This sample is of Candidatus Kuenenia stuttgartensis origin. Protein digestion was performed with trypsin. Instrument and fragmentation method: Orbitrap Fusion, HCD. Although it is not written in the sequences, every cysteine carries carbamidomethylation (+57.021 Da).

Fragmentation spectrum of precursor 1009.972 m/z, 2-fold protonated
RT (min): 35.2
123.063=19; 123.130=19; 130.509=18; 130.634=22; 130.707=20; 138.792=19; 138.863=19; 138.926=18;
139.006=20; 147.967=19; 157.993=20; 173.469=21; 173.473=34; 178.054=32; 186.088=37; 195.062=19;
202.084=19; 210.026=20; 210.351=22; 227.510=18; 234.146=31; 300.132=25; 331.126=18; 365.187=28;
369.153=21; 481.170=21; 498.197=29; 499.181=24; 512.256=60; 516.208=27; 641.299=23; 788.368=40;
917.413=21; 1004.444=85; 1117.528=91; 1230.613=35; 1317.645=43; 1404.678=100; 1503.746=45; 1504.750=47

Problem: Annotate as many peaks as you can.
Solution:
234.146 y2 +SK
365.187 y3 +M
512.256 y4 +F
641.299 y5 +E
788.368 y6 +F
917.413 y7 +E
1004.444 y8 +S
1117.528 y9 +L
1230.613 y10 +I
1317.645 y11 +S
1404.678 y12 +S
1503.746 y13 +V
186.088 b2 +AN
300.132 b3 +N
516.208 b5 +SE
369.153 b4-H2O
498.197 b5-H2O
499.181 b5-NH3
202.084 int(NS)
331.126 int(NSE)
1504.750 y13 iso1

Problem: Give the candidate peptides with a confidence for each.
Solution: ANNSEVSSILSEFEFMSK 99%

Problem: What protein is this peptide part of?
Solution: DUF4340 domain-containing protein (KsCSTR_20450, Q1Q2S8, Kuenenia stuttgartiensis), residues 81 to 98 (other genes whose proteins hold it: 1).

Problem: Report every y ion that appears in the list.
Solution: y2, y3, y4, y5, y6, y7, y8, y9, y10, y11, y12 and y13.